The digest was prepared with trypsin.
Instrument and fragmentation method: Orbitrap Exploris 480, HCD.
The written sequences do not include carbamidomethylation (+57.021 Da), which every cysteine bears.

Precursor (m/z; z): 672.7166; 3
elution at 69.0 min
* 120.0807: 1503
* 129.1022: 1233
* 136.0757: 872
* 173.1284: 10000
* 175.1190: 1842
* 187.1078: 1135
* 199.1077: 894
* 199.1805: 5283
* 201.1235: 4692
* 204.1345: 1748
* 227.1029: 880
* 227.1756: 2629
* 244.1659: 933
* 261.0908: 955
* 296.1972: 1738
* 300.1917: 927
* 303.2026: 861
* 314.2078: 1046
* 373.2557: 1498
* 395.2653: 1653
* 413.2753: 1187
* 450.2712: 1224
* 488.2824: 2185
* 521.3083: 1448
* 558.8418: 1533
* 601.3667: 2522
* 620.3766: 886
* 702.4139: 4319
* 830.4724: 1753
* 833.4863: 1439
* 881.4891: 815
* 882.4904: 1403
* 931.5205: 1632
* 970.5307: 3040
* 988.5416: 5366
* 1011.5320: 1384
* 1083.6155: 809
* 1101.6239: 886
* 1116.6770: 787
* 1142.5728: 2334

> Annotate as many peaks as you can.
int(IS-28) = 173.13; y1 = 175.12; int(SV) = 187.11; a2 = 199.18; int(IS) = 201.12; b2 = 227.18; b3-18 = 296.20; int(ISV) = 300.19; b3 = 314.21; y3 = 373.26; b4-18 = 395.27; b4 = 413.28; y4 = 488.28; y5 = 601.37; y6 = 702.41; y7 = 830.47; y8 = 931.52; y9-18 = 970.53; y9 = 988.54; y10-18 = 1083.62; y10 = 1101.62

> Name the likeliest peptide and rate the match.
* IISVLGSTGSIGTQTLDVVR	very high, 99%

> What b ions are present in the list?
b2, b3 and b4.